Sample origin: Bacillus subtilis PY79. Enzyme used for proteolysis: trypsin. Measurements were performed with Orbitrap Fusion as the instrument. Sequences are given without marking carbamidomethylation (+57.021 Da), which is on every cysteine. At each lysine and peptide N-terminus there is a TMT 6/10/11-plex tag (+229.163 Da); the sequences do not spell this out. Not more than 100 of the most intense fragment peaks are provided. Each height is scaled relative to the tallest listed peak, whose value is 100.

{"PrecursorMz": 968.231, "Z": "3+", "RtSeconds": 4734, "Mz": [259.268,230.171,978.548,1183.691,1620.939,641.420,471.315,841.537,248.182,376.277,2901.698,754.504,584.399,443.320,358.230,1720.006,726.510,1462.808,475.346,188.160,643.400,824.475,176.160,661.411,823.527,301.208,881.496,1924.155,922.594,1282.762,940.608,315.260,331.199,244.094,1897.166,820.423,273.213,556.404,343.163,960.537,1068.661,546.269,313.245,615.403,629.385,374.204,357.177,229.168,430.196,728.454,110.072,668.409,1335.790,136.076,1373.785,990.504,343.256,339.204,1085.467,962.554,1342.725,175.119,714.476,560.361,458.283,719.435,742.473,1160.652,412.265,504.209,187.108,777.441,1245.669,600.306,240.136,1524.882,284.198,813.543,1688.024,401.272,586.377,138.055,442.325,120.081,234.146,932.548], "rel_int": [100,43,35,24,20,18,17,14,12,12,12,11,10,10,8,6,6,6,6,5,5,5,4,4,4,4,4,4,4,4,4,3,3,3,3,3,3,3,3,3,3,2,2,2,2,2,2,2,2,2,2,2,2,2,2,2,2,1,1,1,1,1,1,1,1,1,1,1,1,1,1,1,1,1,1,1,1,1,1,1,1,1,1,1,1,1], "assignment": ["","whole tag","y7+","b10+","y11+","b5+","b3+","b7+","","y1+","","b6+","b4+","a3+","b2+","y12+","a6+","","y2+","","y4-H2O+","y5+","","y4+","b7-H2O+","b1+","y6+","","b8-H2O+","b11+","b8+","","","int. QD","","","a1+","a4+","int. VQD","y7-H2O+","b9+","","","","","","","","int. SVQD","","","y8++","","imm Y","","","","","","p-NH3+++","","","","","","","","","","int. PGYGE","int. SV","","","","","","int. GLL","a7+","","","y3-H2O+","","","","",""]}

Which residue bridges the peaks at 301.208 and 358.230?
Between the peaks lies a gap of 57.022, matching glycine (G), for which the residue mass is 57.021.

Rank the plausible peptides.
AGLLGLSVQDVPSTKPGYGEVK
Match confidence: firm, 99%

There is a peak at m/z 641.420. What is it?
At m/z 641.420: b5+, corresponding to the first 5 residues (AGLLG), charge 1+.

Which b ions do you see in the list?
b1, b2, b3, b4, b5, b6, b7, b8, b9, b10 and b11.

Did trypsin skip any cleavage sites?
No missed sites.